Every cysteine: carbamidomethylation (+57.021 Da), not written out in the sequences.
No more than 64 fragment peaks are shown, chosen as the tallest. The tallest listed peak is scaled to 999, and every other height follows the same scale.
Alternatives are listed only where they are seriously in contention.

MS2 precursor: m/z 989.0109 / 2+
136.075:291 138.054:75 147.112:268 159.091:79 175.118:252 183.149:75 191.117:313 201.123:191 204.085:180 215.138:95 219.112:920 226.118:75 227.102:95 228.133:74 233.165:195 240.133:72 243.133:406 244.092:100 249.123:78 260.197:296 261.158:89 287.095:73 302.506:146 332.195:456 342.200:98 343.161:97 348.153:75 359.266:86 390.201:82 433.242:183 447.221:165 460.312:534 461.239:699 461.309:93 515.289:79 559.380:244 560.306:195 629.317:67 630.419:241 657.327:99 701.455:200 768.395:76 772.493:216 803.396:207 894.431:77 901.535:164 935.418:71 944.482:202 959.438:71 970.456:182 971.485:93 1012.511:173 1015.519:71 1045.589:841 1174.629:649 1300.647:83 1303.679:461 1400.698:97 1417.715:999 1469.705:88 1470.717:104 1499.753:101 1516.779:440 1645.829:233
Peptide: AFIEVNEEGSEAAAVTVIK - confident, 99%
Molecular formula: C87H141N21O31 | Theoretical neutral mass: 1976.0102 Da | Precursor error: -1.5 ppm | Matched intensity: 77% | Cleavages seen: 16 of 18 | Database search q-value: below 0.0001 | Neutral mass: 1976.007 Da
Annotated peaks:
136.075 291 n/a
138.054 75 n/a
147.112 268 y1
159.091 79 n/a
175.118 252 n/a
183.149 75 n/a
191.117 313 a2
201.123 191 int(VT)
204.085 180 n/a
215.138 95 int(IE-CO)
219.112 920 b2
226.118 75 n/a
227.102 95 n/a
228.133 74 n/a
233.165 195 int(FI-CO)
240.133 72 n/a
243.133 406 int(IE)
244.092 100 int(NE)
249.123 78 n/a
260.197 296 y2
261.158 89 int(FI)
287.095 73 n/a
302.506 146 n/a
332.195 456 b3
342.200 98 int(IEV)
343.161 97 int(EVN)
348.153 75 n/a
359.266 86 y3
390.201 82 int(FIE)
433.242 183 a4
447.221 165 n/a
460.312 534 y4
461.239 699 b4
461.309 93 n/a
515.289 79 n/a
559.380 244 y5
560.306 195 b5
629.317 67 n/a
630.419 241 y6
657.327 99 b6-NH3
701.455 200 y7
768.395 76 n/a
772.493 216 y8
803.396 207 b7
894.431 77 n/a
901.535 164 y9
935.418 71 n/a
944.482 202 y18-H2O++
959.438 71 n/a
970.456 182 n/a
971.485 93 n/a
1012.511 173 n/a
1015.519 71 n/a
1045.589 841 y11
1174.629 649 y12
1300.647 83 n/a
1303.679 461 y13
1400.698 97 y14-NH3
1417.715 999 y14
1469.705 88 n/a
1470.717 104 n/a
1499.753 101 y15-NH3
1516.779 440 y15
1645.829 233 y16

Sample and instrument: In terms of species, the sample is from Nasonia vitripennis. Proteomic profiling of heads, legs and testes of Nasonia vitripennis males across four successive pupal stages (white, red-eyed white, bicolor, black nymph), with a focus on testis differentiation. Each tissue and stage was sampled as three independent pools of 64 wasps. Digest: trypsin. Instrument of acquisition: Q Exactive HF.